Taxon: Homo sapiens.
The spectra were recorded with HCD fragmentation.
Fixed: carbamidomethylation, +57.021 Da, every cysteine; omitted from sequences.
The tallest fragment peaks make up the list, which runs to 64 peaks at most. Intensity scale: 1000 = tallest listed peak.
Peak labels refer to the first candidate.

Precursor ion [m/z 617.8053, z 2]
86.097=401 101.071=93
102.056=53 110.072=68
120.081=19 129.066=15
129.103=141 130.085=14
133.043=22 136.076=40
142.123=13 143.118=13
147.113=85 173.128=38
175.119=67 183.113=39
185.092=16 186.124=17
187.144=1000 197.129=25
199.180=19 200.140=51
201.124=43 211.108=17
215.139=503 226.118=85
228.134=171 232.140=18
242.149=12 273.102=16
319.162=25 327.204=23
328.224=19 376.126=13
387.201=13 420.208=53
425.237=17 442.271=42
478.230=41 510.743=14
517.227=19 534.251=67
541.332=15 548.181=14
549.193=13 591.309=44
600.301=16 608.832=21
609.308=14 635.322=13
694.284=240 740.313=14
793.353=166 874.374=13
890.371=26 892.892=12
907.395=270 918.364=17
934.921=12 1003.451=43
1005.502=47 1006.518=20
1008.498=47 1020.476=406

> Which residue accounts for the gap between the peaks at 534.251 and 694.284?
The match is cysteine (C) with carbamidomethylation: gap 160.033, residue mass 160.031.

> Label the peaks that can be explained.
147.113,y1
319.162,y3
420.208,y4
534.251,y5
694.284,y6
793.353,y7
907.395,y8
1020.476,y9
510.743,y9++
215.139,b2
328.224,b3
442.271,b4
541.332,b5
129.103,y1-H2O
130.085,y1-NH3
517.227,y5-NH3
890.371,y8-NH3
1003.451,y9-NH3
197.129,b2-H2O
425.237,b4-NH3
187.144,a2
200.140,int LN-CO
228.134,int LN
327.204,int LNV
376.126,int CNT
86.097,immonium L/I
133.043,immonium C(cam)

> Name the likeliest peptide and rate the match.
TILNVCNTGDK, 90%

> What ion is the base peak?
m/z 187.144 is assigned as a2, that is, the first 2 residues (TI), charge 1+, minus CO.

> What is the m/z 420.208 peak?
m/z: 420.208 | Ion: y4 | Description: the last 4 residues (TGDK), charge 1+

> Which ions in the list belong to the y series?
y1, y3, y4, y5, y6, y7, y8 and y9.

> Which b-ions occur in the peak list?
b2, b3, b4 and b5.